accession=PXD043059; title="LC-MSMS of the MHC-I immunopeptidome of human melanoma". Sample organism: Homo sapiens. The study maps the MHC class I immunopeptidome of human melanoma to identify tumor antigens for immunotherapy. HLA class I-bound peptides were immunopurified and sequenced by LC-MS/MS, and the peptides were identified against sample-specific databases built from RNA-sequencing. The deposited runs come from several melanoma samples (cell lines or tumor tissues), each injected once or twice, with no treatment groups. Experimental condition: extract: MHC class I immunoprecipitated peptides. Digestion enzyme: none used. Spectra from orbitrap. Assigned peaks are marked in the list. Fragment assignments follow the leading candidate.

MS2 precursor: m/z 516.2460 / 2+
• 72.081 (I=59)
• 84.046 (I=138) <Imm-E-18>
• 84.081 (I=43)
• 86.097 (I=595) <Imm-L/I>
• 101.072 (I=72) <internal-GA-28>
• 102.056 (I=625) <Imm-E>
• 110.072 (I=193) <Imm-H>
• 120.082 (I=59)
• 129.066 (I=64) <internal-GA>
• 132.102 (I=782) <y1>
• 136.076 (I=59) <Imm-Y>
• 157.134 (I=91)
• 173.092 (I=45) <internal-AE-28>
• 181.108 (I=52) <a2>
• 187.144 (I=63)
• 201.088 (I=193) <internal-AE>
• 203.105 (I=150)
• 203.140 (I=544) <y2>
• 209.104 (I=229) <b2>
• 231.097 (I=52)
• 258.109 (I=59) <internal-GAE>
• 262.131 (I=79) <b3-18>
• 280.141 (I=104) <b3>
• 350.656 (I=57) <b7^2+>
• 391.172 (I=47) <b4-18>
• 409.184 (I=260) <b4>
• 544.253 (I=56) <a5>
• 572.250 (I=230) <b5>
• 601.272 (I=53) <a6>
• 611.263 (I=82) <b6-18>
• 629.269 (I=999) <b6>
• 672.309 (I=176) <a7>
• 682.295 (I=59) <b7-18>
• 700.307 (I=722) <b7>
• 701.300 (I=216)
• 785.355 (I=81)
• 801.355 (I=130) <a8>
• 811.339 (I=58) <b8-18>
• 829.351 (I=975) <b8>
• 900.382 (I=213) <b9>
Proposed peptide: HAAEYGAEAL
Confidence in the match: confident
Molecular formula: C45H66N12O16
Theoretical neutral mass: 1030.4720 Da
Share of listed intensity explained: 91%
Species: Bos taurus
Observed mass: 1030.477 Da
Stretches of unproven order: H1-A2